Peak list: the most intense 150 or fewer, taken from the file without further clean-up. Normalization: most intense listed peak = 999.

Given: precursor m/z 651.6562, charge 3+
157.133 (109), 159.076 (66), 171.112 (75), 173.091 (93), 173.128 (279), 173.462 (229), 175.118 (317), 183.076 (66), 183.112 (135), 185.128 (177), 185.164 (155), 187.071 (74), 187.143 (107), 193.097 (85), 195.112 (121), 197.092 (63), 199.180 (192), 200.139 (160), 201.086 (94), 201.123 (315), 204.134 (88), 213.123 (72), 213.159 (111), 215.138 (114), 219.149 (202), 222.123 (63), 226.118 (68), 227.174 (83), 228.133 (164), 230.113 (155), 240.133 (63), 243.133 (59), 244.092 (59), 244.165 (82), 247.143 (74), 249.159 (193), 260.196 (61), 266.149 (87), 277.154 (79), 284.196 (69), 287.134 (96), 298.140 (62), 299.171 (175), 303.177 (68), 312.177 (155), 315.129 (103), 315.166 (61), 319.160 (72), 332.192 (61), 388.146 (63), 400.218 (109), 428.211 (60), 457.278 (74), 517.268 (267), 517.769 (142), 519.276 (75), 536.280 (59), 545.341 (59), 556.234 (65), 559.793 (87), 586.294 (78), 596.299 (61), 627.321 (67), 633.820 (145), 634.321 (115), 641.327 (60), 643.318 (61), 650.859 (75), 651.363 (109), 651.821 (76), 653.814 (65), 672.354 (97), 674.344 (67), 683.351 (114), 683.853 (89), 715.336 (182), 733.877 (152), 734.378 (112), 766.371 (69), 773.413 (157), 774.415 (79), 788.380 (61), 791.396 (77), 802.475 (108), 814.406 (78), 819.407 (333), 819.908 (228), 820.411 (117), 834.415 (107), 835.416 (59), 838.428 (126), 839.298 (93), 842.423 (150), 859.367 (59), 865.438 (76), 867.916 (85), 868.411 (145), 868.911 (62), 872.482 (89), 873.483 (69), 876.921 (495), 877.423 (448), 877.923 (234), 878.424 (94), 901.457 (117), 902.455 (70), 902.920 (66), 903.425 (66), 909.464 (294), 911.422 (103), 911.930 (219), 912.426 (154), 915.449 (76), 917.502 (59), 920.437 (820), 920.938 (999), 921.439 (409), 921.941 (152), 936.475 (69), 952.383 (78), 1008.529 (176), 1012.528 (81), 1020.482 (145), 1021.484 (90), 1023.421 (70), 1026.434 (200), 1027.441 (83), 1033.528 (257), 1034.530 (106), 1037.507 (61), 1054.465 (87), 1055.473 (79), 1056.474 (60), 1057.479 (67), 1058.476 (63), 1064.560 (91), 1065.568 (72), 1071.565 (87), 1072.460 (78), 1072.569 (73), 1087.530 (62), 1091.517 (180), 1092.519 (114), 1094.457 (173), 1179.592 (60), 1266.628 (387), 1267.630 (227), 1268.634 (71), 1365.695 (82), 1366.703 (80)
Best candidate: ISDGNTVSDFDKEEIKR, 0.99
PTMs: none; Error: -1.0 ppm; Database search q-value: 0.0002
Marked peaks:
a2	173.128
y1	175.118
b2-18	183.112
y3-17^2	200.139
b2	201.123
b3-18	298.140
internal-NTV	315.166
internal-DGNT	388.146
y4	545.341
y10^2	633.820
y10^2+i	634.321
y11-18^2	674.344
y11^2	683.351
y11^2+i	683.853
y12^2	733.877
y12^2+i	734.378
y6	802.475
y14^2	819.407
y14^2+i	819.908
y14^2+2i	820.411
y15-18^2	867.916
y15-17^2	868.411
y15-17^2+i	868.911
y15^2	876.921
y15^2+i	877.423
y15^2+2i	877.923
y15^2+3i	878.424
y16-17^2	911.930
y16-17^2+i	912.426
y7	917.502
y16^2	920.437
y16^2+i	920.938
y16^2+2i	921.439
y16^2+3i	921.941
y8	1064.560
y8+i	1065.568
y9	1179.592
y10	1266.628
y10+i	1267.630
y10+2i	1268.634
y11	1365.695
y11+i	1366.703

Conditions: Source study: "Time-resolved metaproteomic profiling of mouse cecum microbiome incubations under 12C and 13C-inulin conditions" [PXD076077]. Digestion: trypsin. How were the spectra acquired? On Orbitrap Fusion, using HCD.